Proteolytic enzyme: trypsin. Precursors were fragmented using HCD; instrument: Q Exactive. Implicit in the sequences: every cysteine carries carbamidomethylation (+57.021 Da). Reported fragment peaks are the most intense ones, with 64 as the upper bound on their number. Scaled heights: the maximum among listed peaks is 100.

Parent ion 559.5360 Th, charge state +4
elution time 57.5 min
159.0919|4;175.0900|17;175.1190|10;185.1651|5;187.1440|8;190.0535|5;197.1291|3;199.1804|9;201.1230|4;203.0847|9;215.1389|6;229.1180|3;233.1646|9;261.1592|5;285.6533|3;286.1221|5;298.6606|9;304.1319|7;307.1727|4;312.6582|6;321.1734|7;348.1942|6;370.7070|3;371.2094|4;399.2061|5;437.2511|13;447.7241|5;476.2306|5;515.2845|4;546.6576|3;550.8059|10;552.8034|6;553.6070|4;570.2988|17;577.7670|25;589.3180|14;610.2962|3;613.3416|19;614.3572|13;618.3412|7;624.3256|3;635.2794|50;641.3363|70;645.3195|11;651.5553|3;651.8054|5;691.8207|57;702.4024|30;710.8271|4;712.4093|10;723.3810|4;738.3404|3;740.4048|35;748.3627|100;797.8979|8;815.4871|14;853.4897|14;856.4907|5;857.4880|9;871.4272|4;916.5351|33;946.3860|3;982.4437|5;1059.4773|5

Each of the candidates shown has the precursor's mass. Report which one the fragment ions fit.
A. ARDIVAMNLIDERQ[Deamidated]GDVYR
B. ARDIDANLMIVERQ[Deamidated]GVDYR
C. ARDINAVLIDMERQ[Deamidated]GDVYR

Option C. Matched fragment ions of the b and y series: 4 for A, 3 for B and 16 for C.

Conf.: very likely
Matched peaks:
748.3627 y(12)++
641.3363 b(6)
691.8207 y(11)++
635.2794 y(10)++
740.4048 b(7)
577.7670 y(9)++
613.3416 a(6)
570.2988 b(5)
853.4897 b(8)
437.2511 y(3)
712.4093 a(7)
175.1190 y(1)
797.8979 y(13)++
321.1734 b(6)++
312.6582 b(6)-NH3++
447.7241 y(7)++
723.3810 b(7)-NH3
201.1230 internal DI-CO
229.1180 internal DI
285.6533 b(5)++
370.7070 b(7)++
738.3404 y(6)